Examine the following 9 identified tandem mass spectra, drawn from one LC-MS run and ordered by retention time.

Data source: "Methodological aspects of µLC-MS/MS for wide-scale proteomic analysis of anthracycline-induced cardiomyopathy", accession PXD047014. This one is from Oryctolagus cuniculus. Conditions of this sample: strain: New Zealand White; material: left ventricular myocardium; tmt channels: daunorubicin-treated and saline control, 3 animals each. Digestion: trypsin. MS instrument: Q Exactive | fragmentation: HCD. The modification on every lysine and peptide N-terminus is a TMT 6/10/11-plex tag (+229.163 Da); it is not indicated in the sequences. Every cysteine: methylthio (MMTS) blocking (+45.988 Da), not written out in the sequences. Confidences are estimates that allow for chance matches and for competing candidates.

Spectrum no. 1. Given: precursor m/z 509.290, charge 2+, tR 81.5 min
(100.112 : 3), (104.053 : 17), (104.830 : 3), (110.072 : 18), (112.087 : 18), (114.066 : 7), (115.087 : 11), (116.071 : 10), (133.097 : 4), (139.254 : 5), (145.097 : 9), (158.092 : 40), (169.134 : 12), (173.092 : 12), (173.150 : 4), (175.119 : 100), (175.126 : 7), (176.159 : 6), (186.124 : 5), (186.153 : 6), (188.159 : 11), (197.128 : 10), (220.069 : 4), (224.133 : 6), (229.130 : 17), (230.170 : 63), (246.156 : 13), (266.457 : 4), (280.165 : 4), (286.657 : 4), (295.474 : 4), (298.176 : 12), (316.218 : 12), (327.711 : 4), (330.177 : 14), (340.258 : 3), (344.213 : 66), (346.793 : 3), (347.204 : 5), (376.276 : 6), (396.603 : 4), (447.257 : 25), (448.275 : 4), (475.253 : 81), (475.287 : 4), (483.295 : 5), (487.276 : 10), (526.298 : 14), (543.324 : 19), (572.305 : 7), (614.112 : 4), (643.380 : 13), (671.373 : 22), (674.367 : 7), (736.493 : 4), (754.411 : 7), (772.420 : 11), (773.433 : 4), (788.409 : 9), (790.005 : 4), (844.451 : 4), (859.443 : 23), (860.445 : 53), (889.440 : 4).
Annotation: y1 +R = 175.119; y2 +A = 246.156; y3 +T = 347.204; y5 +PV = 543.324; y6 +M = 674.367; b1 +N = 344.213; b2 +M = 475.253; b3 +P = 572.305; b4 +V = 671.373; b5 +T = 772.420; y1-NH3 = 158.092; y2-NH3 = 229.130; y3-NH3 = 330.177; y5-NH3 = 526.298; b5-H2O = 754.411; a1 = 316.218; a2 = 447.257; a4 = 643.380; int(TA-CO) = 145.097; int(PV-CO) = 169.134; int(TA) = 173.092; int(PV) = 197.128; int(PVT-H2O) = 280.165; int(PVT) = 298.176; imm. M = 104.053; imm. R-NH3 = 112.087; intact tag = 230.170
Proposed peptide: NMPVTAR 99%
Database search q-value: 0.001; Observed mass: 1016.565 Da; Order taken from the database: none

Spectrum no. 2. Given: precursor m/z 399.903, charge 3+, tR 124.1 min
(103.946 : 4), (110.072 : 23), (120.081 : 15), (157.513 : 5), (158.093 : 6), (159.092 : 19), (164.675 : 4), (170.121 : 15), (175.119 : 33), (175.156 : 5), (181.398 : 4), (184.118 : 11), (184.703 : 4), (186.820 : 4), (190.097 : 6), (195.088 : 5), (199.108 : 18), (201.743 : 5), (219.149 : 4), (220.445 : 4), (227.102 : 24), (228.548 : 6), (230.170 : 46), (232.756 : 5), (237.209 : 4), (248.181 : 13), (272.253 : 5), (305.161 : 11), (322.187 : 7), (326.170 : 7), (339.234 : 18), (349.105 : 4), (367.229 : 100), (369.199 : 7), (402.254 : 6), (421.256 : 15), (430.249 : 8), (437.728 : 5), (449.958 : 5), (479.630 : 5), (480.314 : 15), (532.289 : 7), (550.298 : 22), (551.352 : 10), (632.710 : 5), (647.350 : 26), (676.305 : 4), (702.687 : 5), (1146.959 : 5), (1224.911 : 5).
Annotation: y1 +R = 175.119; y2 +F = 322.187; y3 +V = 421.256; y4 +E = 550.298; y5 +P = 647.350; b1 +H = 367.229; b1++ = 184.118; b2 +L = 480.314; b3 +A = 551.352; y1-NH3 = 158.093; y2-NH3 = 305.161; y4-H2O = 532.289; a1 = 339.234; int(PE-CO) = 199.108; int(PE) = 227.102; int(PEV) = 326.170; imm. H = 110.072; imm. F = 120.081; intact tag = 230.170
Proposed peptide: HLAPEVFR 99%
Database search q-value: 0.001; Observed mass: 1196.687 Da; Order taken from the database: none

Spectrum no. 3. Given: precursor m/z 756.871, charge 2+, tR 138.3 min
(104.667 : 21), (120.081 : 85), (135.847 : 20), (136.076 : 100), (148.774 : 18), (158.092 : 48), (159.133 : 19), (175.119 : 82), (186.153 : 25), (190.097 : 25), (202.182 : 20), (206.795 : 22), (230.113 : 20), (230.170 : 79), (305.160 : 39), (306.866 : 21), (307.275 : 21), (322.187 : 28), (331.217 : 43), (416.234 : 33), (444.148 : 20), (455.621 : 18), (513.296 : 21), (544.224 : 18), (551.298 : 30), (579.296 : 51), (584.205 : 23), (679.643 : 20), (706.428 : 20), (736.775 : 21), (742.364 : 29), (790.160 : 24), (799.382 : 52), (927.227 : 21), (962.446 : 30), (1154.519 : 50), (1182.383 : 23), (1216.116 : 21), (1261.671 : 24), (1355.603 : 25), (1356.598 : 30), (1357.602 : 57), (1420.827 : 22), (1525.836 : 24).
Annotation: y1 +R = 175.119; y2 +F = 322.187; y5 +TGA = 551.298; y10 = 1154.519; b2 +EG = 416.234; b3 +Y = 579.296; b4 +Y = 742.364; b5 +G = 799.382; b6 +Y = 962.446; y1-NH3 = 158.092; y2-NH3 = 305.160; a1 = 331.217; int(TGA) = 230.113; imm. F = 120.081; imm. Y = 136.076; intact tag = 230.170
Proposed peptide: EGYYGYTGAFR 99%
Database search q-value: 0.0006; Observed mass: 1511.727 Da; Order taken from the database: T7-A9

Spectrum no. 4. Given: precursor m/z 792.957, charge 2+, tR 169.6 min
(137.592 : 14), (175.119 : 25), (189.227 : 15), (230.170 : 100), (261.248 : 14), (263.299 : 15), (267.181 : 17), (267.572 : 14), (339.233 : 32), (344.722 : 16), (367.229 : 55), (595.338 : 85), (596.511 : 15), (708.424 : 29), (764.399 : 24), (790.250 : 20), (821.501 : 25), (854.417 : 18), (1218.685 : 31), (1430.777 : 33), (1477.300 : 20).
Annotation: y1 +R = 175.119; y6 = 764.399; y10 = 1218.685; b1 +H = 367.229; b3 +LD = 595.338; b4 +I = 708.424; b5 +I = 821.501; a1 = 339.233; intact tag = 230.170
Proposed peptide: HLDIIYAINQR 99%
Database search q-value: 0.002; Observed mass: 1583.899 Da; Order taken from the database: L2-D3, Y6-Q10

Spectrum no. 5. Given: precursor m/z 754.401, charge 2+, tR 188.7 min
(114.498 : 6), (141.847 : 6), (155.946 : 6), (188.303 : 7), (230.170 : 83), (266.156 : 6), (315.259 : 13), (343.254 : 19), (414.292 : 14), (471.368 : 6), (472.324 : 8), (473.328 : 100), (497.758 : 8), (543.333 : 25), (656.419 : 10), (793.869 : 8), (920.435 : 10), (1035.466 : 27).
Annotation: y2 +PK = 473.328; b1 +I = 343.254; b2 +A = 414.292; b3 +E = 543.333; b4 +L = 656.419; b6 +CD = 920.435; b7 +D = 1035.466; a1 = 315.259; intact tag = 230.170
Proposed peptide: IAELCDDPK 99%
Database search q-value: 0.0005; Observed mass: 1506.787 Da; Order taken from the database: C5-D6, P8-K9

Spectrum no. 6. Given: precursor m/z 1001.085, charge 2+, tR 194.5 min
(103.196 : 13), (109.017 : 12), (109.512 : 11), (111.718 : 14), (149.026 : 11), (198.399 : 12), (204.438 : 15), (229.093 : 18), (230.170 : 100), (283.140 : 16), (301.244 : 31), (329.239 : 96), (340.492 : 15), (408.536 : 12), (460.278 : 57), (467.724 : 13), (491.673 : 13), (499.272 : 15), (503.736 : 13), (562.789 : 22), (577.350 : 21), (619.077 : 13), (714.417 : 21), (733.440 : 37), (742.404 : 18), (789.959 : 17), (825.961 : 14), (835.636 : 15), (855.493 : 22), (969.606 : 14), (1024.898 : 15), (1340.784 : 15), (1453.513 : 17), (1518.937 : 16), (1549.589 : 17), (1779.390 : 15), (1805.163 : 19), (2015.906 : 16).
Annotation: y4 = 577.350; y6 +GV = 733.440; b1 +V = 329.239; b2 +M = 460.278; b5 +PNA = 742.404; b6 +I = 855.493; a1 = 301.244; a5 = 714.417; int(PNA) = 283.140; intact tag = 230.170
Proposed peptide: VMPNAIVQSVGVSGGK 90%
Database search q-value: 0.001; Observed mass: 2000.155 Da; Order taken from the database: P3-A5, V7-V10, G11-V12, S13-K16

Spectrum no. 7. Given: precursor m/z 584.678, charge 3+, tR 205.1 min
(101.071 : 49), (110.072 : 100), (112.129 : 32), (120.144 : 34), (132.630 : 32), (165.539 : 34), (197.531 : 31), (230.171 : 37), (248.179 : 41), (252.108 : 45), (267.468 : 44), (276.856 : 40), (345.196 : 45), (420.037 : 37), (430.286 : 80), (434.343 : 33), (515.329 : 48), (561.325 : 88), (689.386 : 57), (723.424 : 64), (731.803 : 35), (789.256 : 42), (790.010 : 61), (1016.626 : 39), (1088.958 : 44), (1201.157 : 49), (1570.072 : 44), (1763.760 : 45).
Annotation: y4 = 515.329; y6 +AH = 723.424; b2 +SL = 430.286; b3 +M = 561.325; b4 +Q = 689.386; imm. Q = 101.071; imm. H = 110.072; intact tag = 230.171
Proposed peptide: SLMQLNLAHNILR 90%
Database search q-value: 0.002; Observed mass: 1751.012 Da; Order taken from the database: S1-L2, L5-L7, A8-H9, N10-R13

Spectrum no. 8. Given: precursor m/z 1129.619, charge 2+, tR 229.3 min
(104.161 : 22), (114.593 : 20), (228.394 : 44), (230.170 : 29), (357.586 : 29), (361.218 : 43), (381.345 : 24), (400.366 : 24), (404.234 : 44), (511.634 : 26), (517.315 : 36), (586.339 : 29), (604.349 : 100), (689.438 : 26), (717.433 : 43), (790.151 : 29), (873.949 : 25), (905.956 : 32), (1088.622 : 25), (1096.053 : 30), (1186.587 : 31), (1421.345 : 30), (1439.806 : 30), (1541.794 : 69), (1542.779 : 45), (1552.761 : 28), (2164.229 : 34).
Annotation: y3 +VSR = 361.218; y14 = 1541.794; b2 +SS = 404.234; b3 +I = 517.315; b4 +S = 604.349; b5 +I = 717.433; b4-H2O = 586.339; a5 = 689.438; intact tag = 230.170
Proposed peptide: SSISIPGPPETLQVFDVSR 90%
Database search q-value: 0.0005; Observed mass: 2257.223 Da; Order taken from the database: S1-S2, P6-D16, V17-R19

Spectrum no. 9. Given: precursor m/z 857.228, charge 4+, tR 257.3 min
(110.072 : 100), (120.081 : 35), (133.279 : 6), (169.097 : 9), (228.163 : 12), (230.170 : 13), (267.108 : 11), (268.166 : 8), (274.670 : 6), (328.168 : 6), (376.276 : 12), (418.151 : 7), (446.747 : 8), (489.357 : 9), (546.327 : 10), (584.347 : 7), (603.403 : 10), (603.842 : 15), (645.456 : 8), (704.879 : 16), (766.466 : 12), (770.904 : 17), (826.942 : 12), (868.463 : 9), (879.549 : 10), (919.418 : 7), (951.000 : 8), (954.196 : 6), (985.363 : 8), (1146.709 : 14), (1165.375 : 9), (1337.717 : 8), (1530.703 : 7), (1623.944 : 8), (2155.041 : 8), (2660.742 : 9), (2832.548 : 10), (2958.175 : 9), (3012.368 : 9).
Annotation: y1 +K = 376.276; y2 +L = 489.357; y3 +N = 603.403; y4 +Y = 766.466; y5 +L = 879.549; y8 +PAV = 1146.709; b5++ = 546.327; b6++ +D = 603.842; b7 +M = 1337.717; b8++ +A = 704.879; b10++ +ML = 826.942; b12++ +TF = 951.000; b11-H2O++ = 868.463; int(PA) = 169.097; int(HE) = 267.108; int(PAV) = 268.166; imm. H = 110.072; imm. F = 120.081; intact tag = 230.170
Proposed peptide: FDKIEDMAMLTFLHEPAVLYNLK 99%
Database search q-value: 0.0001; Observed mass: 3424.883 Da; Order taken from the database: F1-E5, M9-L10, T11-F12, L13-E15, P16-V18